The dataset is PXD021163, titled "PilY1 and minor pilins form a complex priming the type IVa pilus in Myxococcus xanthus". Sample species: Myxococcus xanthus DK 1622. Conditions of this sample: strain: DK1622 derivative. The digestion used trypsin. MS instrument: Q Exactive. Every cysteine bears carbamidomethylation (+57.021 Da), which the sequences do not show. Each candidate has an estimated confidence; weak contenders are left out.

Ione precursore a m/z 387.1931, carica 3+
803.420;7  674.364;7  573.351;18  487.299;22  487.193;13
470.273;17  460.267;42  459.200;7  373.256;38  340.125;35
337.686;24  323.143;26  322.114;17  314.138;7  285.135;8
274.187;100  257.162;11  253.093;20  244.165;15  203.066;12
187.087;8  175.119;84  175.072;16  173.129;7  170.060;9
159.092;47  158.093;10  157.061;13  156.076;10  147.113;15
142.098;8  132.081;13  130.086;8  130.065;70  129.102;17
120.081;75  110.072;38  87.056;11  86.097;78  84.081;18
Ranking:
#1 SDHFWNVVR [99%]
Molecular formula: C53H74N16O14
Calculated mass: 1158.5570 Da
Explained intensity: 59%
From protein: [acyl-carrier-protein] S-malonyltransferase (fabD, Q1D5F1)
Taxon: Myxococcus xanthus
Measured neutral mass: 1158.557 Da
Identified fragments:
  87.056 N immonium
  110.072 H immonium
  120.081 F immonium
  158.093 y1-NH3
  159.092 W immonium
  175.072 a2
  175.119 y1
  203.066 b2
  253.093 internal DH
  257.162 y2-NH3
  274.187 y2
  285.135 internal HF
  322.114 b3-H2O
  340.125 b3
  373.256 y3
  459.200 a4
  470.273 y4-NH3
  487.193 b4
  487.299 y4
  803.420 y6-NH3